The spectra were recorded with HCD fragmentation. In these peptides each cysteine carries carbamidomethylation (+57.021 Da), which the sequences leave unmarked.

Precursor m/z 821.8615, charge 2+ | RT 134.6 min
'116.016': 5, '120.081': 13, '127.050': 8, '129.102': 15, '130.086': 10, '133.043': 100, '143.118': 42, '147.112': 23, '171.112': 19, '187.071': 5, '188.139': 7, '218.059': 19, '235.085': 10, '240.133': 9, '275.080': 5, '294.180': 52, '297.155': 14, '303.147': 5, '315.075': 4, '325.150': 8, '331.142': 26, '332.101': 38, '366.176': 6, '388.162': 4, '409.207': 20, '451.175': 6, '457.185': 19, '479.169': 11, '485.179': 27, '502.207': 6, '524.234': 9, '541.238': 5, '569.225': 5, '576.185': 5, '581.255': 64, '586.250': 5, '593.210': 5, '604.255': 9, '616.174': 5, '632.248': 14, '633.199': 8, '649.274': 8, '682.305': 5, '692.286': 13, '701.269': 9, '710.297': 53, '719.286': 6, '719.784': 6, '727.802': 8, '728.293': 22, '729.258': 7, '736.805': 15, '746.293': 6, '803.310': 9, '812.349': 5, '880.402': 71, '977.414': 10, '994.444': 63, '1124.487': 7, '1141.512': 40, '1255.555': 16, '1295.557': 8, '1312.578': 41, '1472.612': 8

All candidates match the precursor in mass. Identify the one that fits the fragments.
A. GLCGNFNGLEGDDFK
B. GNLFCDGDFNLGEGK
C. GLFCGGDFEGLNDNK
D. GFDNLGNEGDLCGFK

GLCGNFNGLEGDDFK, labeled A. b and y ion matches: 18 for A, 1 for B, 4 for C and 2 for D.

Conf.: near certain
Fragment ions:
  120.081 imm(F)
  129.102 y1-H2O
  130.086 y1-NH3
  133.043 imm(C(cam))
  143.118 a2
  147.112 y1
  171.112 b2
  187.071 int EG
  218.059 int CG
  294.180 y2
  303.147 a3
  331.142 b3
  332.101 int CGN
  388.162 b4
  409.207 y3
  479.169 int CGNF
  485.179 b5-NH3
  502.207 b5
  524.234 y4
  581.255 y5
  632.248 b6-NH3
  649.274 b6
  692.286 y6-H2O
  710.297 y6
  727.802 y13-H2O++
  728.293 y13-NH3++
  736.805 y13++
  746.293 b7-NH3
  803.310 b8-NH3
  880.402 y8
  977.414 y9-NH3
  994.444 y9
  1124.487 y10-NH3
  1141.512 y10
  1255.555 y11
  1295.557 y12-NH3
  1312.578 y12
  1472.612 y13